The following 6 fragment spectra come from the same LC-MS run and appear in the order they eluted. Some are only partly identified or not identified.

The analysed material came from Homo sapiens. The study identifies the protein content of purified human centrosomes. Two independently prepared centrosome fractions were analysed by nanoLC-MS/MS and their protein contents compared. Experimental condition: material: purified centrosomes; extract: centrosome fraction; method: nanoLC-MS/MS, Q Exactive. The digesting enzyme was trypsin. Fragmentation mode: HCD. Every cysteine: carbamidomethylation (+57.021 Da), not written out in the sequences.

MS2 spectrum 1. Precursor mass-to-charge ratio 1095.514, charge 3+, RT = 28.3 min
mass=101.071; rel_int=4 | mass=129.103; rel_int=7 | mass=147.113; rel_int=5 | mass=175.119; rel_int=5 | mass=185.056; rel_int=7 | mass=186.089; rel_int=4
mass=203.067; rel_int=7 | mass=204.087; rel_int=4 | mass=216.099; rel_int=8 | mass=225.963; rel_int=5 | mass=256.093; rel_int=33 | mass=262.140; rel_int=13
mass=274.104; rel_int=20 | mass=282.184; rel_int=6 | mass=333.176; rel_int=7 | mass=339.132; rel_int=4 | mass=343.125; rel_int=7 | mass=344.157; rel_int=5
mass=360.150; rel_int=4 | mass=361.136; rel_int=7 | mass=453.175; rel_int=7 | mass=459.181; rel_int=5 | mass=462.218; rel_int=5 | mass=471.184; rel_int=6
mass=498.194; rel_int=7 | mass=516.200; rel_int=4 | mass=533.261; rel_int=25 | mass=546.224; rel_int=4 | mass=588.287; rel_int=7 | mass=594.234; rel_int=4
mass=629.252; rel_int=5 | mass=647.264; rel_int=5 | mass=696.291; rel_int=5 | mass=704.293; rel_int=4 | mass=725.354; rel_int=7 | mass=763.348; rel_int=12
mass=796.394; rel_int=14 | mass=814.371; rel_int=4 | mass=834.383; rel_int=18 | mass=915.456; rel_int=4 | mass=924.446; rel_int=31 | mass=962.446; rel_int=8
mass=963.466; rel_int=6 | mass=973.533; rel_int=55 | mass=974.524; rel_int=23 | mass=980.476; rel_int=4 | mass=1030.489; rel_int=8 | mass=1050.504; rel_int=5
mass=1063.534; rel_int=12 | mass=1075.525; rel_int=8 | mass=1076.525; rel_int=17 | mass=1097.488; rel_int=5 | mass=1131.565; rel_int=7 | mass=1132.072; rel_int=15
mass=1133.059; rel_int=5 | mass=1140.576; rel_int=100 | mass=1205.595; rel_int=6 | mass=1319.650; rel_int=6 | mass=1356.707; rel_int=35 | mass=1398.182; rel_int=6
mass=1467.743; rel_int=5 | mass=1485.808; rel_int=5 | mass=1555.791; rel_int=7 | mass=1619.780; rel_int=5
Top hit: DSASQGTGQGDPGPAAGHHAQPLALQATEAEADK with an M+1 precursor
Posterior probability: 0.90
PTMs: none
Matched intensity: 64%
Protein's organism: Homo sapiens
Fragment annotation:
  1140.576 y23++
  1356.707 y13+
  256.093 b3-H2O+
  533.261 y5+
  274.104 b3+
  834.383 y8+
  1076.525 y10+ iso1
  1132.072 y23-NH3++
  262.140 y2+
  763.348 y7+
  1063.534 y21++
  1075.525 y10+
  216.099 int SQ
  962.446 y9+
  333.176 y3+
  1131.565 y23-H2O++
  361.136 b4+
  343.125 b4-H2O+
  1555.791 y15+
  185.056 b2-H2O+
  203.067 b2+
  129.103 y1-H2O+
  471.184 b5-H2O+
  1398.182 y29++
  282.184 int PLA
  629.252 b7-H2O+
  462.218 y4+
  147.113 y1+
  1467.743 y14-NH3+
  647.264 b7+
  344.157 int ASQG
  704.293 b8+
  546.224 b6+
  915.456 y17++
  101.071 imm. Q
  186.089 int QG

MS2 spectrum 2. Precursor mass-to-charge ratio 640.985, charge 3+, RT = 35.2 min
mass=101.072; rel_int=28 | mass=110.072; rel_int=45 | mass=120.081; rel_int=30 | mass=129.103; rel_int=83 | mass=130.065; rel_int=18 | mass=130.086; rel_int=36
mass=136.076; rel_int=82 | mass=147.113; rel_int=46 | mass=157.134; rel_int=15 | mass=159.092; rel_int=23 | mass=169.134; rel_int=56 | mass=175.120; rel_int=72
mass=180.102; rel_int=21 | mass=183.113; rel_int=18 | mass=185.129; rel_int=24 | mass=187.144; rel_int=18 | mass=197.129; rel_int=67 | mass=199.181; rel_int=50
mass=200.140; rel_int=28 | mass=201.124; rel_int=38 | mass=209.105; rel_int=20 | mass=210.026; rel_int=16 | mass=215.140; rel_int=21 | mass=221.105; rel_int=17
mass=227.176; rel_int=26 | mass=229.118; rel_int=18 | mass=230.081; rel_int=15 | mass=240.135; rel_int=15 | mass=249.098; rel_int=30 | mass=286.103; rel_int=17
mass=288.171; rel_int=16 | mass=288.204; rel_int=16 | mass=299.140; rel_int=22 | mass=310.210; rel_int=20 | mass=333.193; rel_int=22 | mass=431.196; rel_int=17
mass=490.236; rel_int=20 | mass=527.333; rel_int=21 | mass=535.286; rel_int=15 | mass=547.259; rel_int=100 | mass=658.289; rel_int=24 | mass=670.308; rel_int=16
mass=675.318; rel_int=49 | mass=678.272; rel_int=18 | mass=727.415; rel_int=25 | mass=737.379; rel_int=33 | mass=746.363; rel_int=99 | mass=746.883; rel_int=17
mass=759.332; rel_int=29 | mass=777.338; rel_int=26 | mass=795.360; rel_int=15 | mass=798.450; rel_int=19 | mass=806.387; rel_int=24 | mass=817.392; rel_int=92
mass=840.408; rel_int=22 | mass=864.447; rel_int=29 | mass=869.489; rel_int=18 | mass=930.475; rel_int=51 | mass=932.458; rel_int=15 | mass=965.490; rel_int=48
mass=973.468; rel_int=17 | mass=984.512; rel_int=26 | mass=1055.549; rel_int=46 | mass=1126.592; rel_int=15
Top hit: QTYSESVPVIAAQGSNNR
Posterior probability: 0.90
PTMs: none
Matched intensity: 36%
Protein's organism: Homo sapiens
Fragment annotation:
  547.259 y5+
  746.363 y7+
  817.392 y8+
  136.076 imm. Y
  175.120 y1+
  930.475 y9+
  675.318 y6+
  101.072 a1+
  777.338 b7-H2O+
  658.289 y6-NH3+
  490.236 y4+
  310.210 int PVI
  678.272 b6-H2O+
  973.468 b9-H2O+
  1126.592 y11+
  795.360 b7+

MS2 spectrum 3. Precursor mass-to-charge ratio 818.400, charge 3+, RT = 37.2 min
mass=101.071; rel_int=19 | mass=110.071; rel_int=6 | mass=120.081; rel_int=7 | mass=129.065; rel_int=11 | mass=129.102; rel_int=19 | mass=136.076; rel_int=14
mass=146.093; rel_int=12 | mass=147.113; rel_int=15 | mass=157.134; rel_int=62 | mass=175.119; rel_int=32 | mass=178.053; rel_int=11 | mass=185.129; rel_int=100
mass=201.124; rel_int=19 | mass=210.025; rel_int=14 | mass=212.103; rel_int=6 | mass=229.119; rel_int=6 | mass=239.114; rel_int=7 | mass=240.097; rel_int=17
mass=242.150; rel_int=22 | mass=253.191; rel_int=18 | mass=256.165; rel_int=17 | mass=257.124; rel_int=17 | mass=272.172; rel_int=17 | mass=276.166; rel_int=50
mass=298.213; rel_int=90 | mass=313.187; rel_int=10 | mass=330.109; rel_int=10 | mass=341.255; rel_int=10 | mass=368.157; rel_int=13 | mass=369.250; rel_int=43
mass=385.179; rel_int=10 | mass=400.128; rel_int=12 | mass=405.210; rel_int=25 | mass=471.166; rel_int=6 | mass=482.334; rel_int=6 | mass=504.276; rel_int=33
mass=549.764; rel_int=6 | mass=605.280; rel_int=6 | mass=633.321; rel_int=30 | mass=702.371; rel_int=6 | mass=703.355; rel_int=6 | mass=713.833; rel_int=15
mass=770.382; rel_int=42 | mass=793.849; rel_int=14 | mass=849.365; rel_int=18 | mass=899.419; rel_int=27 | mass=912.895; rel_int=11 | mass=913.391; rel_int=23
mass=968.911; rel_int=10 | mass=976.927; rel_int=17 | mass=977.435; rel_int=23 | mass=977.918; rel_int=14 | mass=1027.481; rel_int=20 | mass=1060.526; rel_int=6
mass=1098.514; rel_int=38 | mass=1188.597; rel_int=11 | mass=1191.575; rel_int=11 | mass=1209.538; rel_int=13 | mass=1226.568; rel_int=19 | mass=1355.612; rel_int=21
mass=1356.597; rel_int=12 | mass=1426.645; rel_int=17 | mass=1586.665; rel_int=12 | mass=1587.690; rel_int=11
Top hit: ALLALQQQCAEQAQEHEVETR with an M+1 precursor
Posterior probability: 0.80
Fragment annotation:
  185.129 b2+
  298.213 b3+
  157.134 a2+
  276.166 y2+
  369.250 b4+
  770.382 y6+
  1098.514 y9+
  504.276 y4+
  175.119 y1+
  633.321 y5+
  899.419 y7+
  405.210 y3+
  977.435 y16-NH3++
  913.391 y15-NH3++
  242.150 int LQ
  1355.612 y11+
  1027.481 y8+
  1226.568 y10+
  201.124 int EV-CO
  101.071 imm. Q
  849.365 y14-NH3++
  976.927 y16-H2O++
  257.124 int QQ
  1426.645 y12+
  713.833 y12++
  793.849 y13++
  1209.538 y10-NH3+
  912.895 y15-H2O++
  341.255 a4+
  313.187 int ALQ
  605.280 y10-NH3++
  482.334 b5+
  229.119 int EV
  110.071 imm. H
  549.764 y9++

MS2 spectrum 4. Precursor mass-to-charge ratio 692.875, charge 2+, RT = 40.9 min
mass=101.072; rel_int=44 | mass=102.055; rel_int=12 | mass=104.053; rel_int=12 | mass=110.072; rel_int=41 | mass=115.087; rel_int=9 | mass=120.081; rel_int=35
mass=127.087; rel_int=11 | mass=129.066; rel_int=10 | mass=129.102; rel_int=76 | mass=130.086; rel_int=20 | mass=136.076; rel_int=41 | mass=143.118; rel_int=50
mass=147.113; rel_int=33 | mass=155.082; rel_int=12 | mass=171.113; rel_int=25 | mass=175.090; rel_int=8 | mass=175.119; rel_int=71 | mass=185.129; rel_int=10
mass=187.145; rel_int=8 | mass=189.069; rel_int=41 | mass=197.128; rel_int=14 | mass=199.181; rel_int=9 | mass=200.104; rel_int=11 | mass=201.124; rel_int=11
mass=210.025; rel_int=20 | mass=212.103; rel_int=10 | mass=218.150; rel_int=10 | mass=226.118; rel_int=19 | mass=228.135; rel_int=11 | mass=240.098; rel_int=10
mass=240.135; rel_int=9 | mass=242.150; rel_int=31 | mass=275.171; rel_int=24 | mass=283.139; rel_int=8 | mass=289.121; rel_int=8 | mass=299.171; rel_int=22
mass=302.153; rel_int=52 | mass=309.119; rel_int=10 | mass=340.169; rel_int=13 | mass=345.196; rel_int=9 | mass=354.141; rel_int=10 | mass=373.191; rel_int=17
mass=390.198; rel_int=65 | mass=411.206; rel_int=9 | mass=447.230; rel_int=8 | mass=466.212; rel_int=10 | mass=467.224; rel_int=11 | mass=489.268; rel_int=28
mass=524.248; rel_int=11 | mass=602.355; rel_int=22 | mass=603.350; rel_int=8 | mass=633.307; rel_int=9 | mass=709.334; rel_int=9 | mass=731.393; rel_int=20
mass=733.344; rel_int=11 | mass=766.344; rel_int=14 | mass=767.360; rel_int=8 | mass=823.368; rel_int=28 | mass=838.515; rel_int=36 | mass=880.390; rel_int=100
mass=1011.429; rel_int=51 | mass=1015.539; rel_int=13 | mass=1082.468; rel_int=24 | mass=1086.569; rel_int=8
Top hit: GIQAGNLEIVN(+0.98)GAK
Posterior probability: 0.99
PTMs: deamidation on N11
Matched intensity: 35%
Protein's organism: Homo sapiens
Fragment annotation:
  129.102 y1-H2O+
  390.198 y4+
  143.118 a2+
  101.072 imm. Q
  147.113 y1+
  489.268 y5+
  171.113 b2+
  275.171 y3+
  299.171 b3+
  602.355 y6+
  731.393 y7+
  130.086 y1-NH3+
  1015.539 y10+
  102.055 imm. E
  524.248 b6-NH3+
  201.124 y2-NH3+
  218.150 y2+
  1086.569 y11+

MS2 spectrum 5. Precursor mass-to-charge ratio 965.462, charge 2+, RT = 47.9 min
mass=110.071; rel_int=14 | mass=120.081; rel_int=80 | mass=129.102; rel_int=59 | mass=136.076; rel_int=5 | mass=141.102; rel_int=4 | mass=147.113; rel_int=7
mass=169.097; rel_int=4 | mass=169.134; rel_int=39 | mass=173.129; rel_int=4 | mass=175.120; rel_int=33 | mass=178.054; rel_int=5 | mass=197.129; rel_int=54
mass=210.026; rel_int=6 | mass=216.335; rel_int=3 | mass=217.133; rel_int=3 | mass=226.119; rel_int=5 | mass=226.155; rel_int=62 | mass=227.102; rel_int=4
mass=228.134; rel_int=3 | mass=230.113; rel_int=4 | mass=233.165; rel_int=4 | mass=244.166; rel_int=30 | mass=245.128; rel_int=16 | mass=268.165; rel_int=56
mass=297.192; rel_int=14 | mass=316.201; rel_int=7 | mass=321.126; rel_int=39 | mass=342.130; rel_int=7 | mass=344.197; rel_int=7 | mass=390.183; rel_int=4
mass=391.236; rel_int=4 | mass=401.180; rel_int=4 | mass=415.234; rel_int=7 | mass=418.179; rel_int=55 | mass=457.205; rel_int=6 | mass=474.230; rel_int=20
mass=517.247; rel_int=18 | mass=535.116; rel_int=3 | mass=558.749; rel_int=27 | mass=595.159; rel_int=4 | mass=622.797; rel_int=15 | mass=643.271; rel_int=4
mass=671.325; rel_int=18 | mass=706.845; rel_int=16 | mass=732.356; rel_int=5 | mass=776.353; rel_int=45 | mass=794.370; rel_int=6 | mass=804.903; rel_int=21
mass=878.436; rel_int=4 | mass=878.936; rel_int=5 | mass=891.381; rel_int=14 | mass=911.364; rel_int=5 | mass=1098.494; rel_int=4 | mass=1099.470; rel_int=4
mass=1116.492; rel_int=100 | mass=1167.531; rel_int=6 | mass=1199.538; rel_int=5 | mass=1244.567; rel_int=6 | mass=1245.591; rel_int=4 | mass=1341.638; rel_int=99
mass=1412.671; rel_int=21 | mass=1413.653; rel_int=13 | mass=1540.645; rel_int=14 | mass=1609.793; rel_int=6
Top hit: (+43.01)-MFPVAPKPQDSSQPSDR
Posterior probability: 0.99
PTMs: carbamylation on the N-terminus
Matched intensity: 68%
Protein's organism: Homo sapiens
Fragment annotation:
  1116.492 y10+
  1341.638 y12+
  120.081 imm. F
  226.155 int PK
  268.165 int PVA
  197.129 int PV
  776.353 y7+
  169.134 int PV-CO
  175.120 y1+
  558.749 y10++
  804.903 y15++
  1412.671 y13+
  474.230 y4+
  671.325 y12++
  706.845 y13++
  245.128 int FP
  622.797 y11++
  297.192 int APK
  891.381 y8+
  415.234 int FPVA
  344.197 int FPV
  457.205 y4-NH3+
  878.936 y16++ iso1
  226.119 int PQ
  1099.470 y10-NH3+
  643.271 int PQDSSQ
  878.436 y16++
  169.097 int AP
  141.102 int AP-CO
  217.133 int FP-CO

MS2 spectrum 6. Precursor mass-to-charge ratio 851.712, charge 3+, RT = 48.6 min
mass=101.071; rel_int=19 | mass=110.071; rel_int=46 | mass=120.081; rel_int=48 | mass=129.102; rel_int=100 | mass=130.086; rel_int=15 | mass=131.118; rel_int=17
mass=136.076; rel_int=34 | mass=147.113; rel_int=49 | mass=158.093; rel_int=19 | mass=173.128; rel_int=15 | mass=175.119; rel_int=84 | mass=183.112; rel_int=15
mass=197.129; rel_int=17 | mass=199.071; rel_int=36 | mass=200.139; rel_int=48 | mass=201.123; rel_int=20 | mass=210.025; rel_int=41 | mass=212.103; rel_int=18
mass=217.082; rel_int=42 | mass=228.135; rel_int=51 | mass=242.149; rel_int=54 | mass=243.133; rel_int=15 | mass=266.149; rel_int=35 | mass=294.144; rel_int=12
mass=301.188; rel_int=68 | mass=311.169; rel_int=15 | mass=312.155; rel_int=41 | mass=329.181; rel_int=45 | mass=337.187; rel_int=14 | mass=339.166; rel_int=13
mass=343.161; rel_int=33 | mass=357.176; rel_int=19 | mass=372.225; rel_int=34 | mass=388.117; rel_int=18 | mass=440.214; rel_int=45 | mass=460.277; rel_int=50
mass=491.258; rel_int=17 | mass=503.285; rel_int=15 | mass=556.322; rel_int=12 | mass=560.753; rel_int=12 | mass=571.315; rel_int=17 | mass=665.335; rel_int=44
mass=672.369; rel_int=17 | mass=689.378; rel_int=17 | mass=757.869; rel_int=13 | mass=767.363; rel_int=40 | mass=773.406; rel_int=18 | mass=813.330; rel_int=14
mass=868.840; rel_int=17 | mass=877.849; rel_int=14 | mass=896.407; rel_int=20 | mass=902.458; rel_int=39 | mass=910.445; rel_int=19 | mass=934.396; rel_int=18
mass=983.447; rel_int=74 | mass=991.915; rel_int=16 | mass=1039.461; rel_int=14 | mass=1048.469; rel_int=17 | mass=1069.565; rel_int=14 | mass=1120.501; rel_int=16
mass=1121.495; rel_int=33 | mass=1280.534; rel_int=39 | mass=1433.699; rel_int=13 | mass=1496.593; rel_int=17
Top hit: ESLQINIEESECHSEFENTTR with an M+1 precursor
Posterior probability: 0.80
Competing matches: ESLQIN(+0.98)IEESECHSEFENTTR, 0.10
Protein's organism: Homo sapiens
Fragment annotation (first sequence):
  175.119 y1+
  983.447 y8+
  120.081 imm. F
  110.071 imm. H
  329.181 int SLQ
  440.214 b4-H2O+
  217.082 b2+
  312.155 b3-H2O+
  767.363 y6+
  1280.534 y10+
  199.071 b2-H2O+
  1121.495 y9+ iso1
  896.407 y7+
  357.176 int NIE
  101.071 imm. Q
  158.093 y1-NH3+
  910.445 b8-NH3+
  934.396 y15++
  868.840 y14-H2O++
  1496.593 y12+
  491.258 y4+
  571.315 b5+
  1120.501 y9+
  311.169 int SLQ-H2O
  877.849 y14++
  813.330 y13++
  1039.461 y17-NH3++
  339.166 int NIE-H2O
  560.753 y9++